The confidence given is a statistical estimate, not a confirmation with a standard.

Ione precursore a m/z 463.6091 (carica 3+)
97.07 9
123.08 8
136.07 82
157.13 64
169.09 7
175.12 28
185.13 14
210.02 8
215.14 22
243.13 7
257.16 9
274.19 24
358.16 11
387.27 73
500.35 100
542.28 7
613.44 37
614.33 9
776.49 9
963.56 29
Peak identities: 175.12 is y1; 274.19 is y2; 387.27 is y3; 500.35 is y4; 613.44 is y5; 776.49 is y6; 185.13 is b2; 542.28 is b5; 257.16 is y2-NH3; 157.13 is a2; 215.14 is internal LE-CO; 243.13 is internal LE; 358.16 is internal LED; 136.07 is Imm-Y
Leading candidate: AILEDAYILLVR
Confidence in the match: 0.99
Elemental formula: C65H109N15O18
Calculated mass: 1387.8075 Da
Precursor mass error: -1.5 ppm
Share of listed intensity explained: 87%
Bonds covered: 8 of 11
Taxon: Amycolatopsis mediterranei
Residues whose order the peaks leave open: A1-I2, L3-D5

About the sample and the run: Source organism: Amycolatopsis mediterranei S699. Sample details: material: cells. The digesting enzyme was trypsin. What were the spectra measured on? Q Exactive.